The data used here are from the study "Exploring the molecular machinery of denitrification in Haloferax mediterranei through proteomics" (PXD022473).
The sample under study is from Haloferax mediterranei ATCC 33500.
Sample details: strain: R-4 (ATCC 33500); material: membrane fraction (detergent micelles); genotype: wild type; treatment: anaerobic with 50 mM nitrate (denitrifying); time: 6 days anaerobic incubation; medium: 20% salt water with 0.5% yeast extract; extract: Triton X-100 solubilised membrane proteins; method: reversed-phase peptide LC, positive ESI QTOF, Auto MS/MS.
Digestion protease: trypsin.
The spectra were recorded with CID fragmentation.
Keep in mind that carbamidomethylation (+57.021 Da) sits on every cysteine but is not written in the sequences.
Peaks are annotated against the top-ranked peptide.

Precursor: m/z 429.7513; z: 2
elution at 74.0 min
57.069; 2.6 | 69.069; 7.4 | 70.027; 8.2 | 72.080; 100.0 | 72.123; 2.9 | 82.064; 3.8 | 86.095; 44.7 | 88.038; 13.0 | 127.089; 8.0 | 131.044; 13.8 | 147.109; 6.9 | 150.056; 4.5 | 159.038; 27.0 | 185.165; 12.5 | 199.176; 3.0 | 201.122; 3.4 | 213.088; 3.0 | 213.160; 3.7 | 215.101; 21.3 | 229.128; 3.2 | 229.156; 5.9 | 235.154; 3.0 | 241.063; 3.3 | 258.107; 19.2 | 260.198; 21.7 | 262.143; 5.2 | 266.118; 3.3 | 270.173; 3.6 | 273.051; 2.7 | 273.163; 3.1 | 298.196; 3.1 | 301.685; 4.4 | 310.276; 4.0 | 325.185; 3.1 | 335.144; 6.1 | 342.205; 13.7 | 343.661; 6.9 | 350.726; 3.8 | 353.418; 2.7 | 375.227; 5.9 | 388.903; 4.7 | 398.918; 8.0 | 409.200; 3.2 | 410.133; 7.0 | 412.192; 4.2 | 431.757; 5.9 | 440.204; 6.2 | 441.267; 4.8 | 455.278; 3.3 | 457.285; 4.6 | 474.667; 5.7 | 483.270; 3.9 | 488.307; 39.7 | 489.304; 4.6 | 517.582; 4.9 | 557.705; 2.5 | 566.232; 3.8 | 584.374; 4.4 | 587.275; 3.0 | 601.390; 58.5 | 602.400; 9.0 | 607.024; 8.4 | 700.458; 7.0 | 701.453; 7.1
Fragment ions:
y2 +LK	260.198
y3 +D	375.227
y4 +L	488.307
y5 +I	601.390
y6 +V	700.458
b1 +[Carbamyl]-D	159.038
b2 +V	258.107
y5-NH3	584.374
a1	131.044
VI-CO internal	185.165
VI internal	213.160
VILD internal	441.267
immonium V	72.080
immonium L/I	86.095
immonium D	88.038
Candidate: [Carbamyl]-DVILDLK
Estimated confidence: probable, 90%
Alternative assignments: none in contention
Modifications: carbamylation on the N-terminus
Theoretical neutral mass: 857.4858 Da
Error: +2.6 ppm
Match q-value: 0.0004
Protein's organism: Haloferax mediterranei
Precursor neutral mass: 857.488 Da
Residues whose order the peaks leave open: L6-K7